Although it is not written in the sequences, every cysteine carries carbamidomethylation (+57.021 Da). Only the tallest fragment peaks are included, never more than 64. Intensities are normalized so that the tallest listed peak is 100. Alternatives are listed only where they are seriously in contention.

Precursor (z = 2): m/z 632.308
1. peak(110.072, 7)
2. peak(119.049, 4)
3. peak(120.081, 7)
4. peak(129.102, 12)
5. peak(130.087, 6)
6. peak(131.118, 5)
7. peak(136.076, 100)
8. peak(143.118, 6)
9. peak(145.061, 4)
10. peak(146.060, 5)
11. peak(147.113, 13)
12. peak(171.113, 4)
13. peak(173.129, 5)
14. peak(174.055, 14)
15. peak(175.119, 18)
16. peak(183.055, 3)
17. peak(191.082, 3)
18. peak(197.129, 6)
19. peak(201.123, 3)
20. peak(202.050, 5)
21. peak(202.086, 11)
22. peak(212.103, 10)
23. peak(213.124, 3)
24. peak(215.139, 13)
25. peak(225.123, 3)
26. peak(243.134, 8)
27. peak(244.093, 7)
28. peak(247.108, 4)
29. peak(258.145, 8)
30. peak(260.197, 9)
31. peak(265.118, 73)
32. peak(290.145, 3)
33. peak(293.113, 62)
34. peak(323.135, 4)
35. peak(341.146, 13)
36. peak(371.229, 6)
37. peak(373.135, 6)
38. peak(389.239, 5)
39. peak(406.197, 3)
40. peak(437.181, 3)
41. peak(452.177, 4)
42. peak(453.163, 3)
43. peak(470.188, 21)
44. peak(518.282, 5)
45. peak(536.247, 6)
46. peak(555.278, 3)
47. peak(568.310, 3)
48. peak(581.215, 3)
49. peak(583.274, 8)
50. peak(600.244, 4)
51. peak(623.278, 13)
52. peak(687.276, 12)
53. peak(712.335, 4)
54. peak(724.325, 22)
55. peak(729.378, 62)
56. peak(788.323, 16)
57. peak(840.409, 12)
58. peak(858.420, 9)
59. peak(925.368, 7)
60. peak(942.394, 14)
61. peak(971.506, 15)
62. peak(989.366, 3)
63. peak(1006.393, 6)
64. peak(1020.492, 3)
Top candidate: YEIEPNEELK
Assignment confidence: confident
Other contenders: none
PTMs: none
Formula: C56H86N12O21
Measured neutral mass: 1262.601 Da
Residues the ladder does not order: Y1-E2, P5-N6
Ion assignments:
1. peak(110.072, 7) [?]
2. peak(119.049, 4) [?]
3. peak(120.081, 7) [?]
4. peak(129.102, 12) [y1-H2O]
5. peak(130.087, 6) [y1-NH3]
6. peak(131.118, 5) [?]
7. peak(136.076, 100) [imm Y]
8. peak(143.118, 6) [?]
9. peak(145.061, 4) [?]
10. peak(146.060, 5) [?]
11. peak(147.113, 13) [y1]
12. peak(171.113, 4) [?]
13. peak(173.129, 5) [?]
14. peak(174.055, 14) [?]
15. peak(175.119, 18) [?]
16. peak(183.055, 3) [?]
17. peak(191.082, 3) [?]
18. peak(197.129, 6) [?]
19. peak(201.123, 3) [?]
20. peak(202.050, 5) [?]
21. peak(202.086, 11) [?]
22. peak(212.103, 10) [int(PN)]
23. peak(213.124, 3) [?]
24. peak(215.139, 13) [int(EI-CO)]
25. peak(225.123, 3) [int(EI-H2O)]
26. peak(243.134, 8) [int(EI)]
27. peak(244.093, 7) [int(NE)]
28. peak(247.108, 4) [?]
29. peak(258.145, 8) [?]
30. peak(260.197, 9) [y2]
31. peak(265.118, 73) [a2]
32. peak(290.145, 3) [?]
33. peak(293.113, 62) [b2]
34. peak(323.135, 4) [int(EPN-H2O)]
35. peak(341.146, 13) [int(EPN)]
36. peak(371.229, 6) [y3-H2O]
37. peak(373.135, 6) [int(NEE)]
38. peak(389.239, 5) [y3]
39. peak(406.197, 3) [b3]
40. peak(437.181, 3) [?]
41. peak(452.177, 4) [?]
42. peak(453.163, 3) [?]
43. peak(470.188, 21) [int(EPNE)]
44. peak(518.282, 5) [y4]
45. peak(536.247, 6) [?]
46. peak(555.278, 3) [?]
47. peak(568.310, 3) [?]
48. peak(581.215, 3) [?]
49. peak(583.274, 8) [int(PNEEL)]
50. peak(600.244, 4) [?]
51. peak(623.278, 13) [?]
52. peak(687.276, 12) [?]
53. peak(712.335, 4) [?]
54. peak(724.325, 22) [?]
55. peak(729.378, 62) [y6]
56. peak(788.323, 16) [?]
57. peak(840.409, 12) [y7-H2O]
58. peak(858.420, 9) [y7]
59. peak(925.368, 7) [?]
60. peak(942.394, 14) [?]
61. peak(971.506, 15) [y8]
62. peak(989.366, 3) [?]
63. peak(1006.393, 6) [?]
64. peak(1020.492, 3) [?]

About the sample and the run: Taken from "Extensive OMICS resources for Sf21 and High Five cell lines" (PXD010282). The study's record names Spodoptera frugiperda and Trichoplusia ni. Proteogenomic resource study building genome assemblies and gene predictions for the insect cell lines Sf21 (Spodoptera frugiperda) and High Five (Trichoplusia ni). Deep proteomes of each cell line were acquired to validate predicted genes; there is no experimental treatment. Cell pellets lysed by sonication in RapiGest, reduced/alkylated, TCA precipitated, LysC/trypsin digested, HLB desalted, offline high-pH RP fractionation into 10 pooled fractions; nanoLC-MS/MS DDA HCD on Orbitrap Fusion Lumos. Recorded for this sample: strain: Sf21; material: cells; extract: tryptic peptides, high pH reversed-phase prefractionated; method: MaxQuant Andromeda peak list, HCD FTMS. Proteins were cut into peptides with trypsin. Processing: isotope clusters collapsed and converted to charge 1; other peaks left as measured.